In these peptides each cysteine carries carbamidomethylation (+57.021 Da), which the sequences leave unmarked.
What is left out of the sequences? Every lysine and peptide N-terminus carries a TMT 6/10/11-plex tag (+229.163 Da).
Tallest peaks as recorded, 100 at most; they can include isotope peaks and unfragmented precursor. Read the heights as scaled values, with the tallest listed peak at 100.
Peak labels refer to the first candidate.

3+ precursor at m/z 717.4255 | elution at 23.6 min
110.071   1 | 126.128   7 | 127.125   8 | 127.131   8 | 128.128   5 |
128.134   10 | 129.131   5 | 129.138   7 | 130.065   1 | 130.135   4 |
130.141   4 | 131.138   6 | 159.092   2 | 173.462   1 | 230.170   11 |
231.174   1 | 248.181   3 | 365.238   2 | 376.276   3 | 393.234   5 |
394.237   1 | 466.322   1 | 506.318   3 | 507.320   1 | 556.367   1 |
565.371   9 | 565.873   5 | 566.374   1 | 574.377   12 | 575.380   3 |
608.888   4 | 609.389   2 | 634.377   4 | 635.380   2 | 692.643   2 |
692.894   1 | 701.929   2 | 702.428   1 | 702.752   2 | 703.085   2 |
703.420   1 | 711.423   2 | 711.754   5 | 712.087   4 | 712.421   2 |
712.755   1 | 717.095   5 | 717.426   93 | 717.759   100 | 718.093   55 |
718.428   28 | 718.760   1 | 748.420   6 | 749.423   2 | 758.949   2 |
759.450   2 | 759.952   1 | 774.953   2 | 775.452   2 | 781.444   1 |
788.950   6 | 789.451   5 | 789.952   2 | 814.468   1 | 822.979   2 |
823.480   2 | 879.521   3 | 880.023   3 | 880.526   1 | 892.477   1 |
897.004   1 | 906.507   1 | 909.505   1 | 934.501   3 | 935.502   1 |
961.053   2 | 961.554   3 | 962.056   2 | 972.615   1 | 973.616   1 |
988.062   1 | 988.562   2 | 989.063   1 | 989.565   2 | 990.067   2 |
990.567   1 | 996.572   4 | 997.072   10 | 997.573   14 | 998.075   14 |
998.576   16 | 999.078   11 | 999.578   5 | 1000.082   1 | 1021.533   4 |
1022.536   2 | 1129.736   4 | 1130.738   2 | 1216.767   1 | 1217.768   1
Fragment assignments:
m/z 717.759: prec 3+ isotope
m/z 717.426: prec 3+
m/z 718.093: prec 3+ 2nd isotope
m/z 718.428: prec 3+ 3rd isotope
m/z 574.377: y3
m/z 230.170: tag ion
m/z 128.134: tag reporter
m/z 565.371: y6 2+
m/z 127.131: tag reporter
m/z 127.125: tag reporter
m/z 129.138: tag reporter
m/z 126.128: tag reporter
m/z 788.950: b9 2+
m/z 131.138: tag reporter
m/z 748.420: b4
m/z 129.131: tag reporter
m/z 128.128: tag reporter
m/z 711.754: prec-NH3 3+
m/z 789.451: b9 2+ isotope
m/z 565.873: y6 2+ isotope
m/z 393.234: b1
m/z 712.087: prec-NH3 3+ isotope
m/z 634.377: b3
m/z 608.888: y7 2+
m/z 1129.736: y6
m/z 130.135: tag reporter
m/z 1021.533: b6
m/z 130.141: tag reporter
m/z 506.318: b2
m/z 575.380: y3 isotope
m/z 934.501: b5
m/z 880.023: y11 2+ isotope
m/z 879.521: y11 2+
m/z 376.276: y1
m/z 789.952: b9 2+ 2nd isotope
m/z 712.421: prec-NH3 3+ 2nd isotope
m/z 822.979: y10 2+
m/z 1130.738: y6 isotope
m/z 823.480: y10 2+ isotope
m/z 1022.536: b6 isotope
m/z 749.423: b4 isotope
m/z 758.949: y9 2+
m/z 759.450: y9 2+ isotope
m/z 711.423: prec-H2O 3+
m/z 159.092: immonium W
m/z 701.929: y8 2+
m/z 609.389: y7 2+ isotope
m/z 365.238: a1
m/z 635.380: b3 isotope
m/z 880.526: y11 2+ 2nd isotope
m/z 702.428: y8 2+ isotope
m/z 906.507: a5
m/z 935.502: b5 isotope
m/z 466.322: y4 2+
m/z 1216.767: y7
m/z 566.374: y6 2+ 2nd isotope
m/z 556.367: y3-H2O
m/z 814.468: y10-NH3 2+
m/z 1217.768: y7 isotope
m/z 712.755: prec-NH3 3+ 3rd isotope
m/z 507.320: b2 isotope
m/z 394.237: b1 isotope
m/z 759.952: y9 2+ 2nd isotope
m/z 231.174: tag ion isotope
Peptide call: YLQNWSPTKPTK [99%]
Molecular formula: C92[13C]12H163N20[15N]3O25; Monoisotopic mass: 2149.2504 Da; Error: +2.0 ppm; Explained intensity: 81%; Backbone bonds with an ion: 9 of 11; Organism: Homo sapiens; Neutral mass: 2149.255 Da; Order taken from the database: P7-T8, P10-T11

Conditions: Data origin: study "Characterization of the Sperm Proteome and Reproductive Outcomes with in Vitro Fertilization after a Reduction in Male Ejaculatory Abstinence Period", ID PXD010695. The sample comes from Homo sapiens. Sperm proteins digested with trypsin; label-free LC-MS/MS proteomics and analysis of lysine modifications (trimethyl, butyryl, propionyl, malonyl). Proteolytic enzyme: trypsin. Instrument used: Orbitrap Fusion. Fragmentation used: HCD.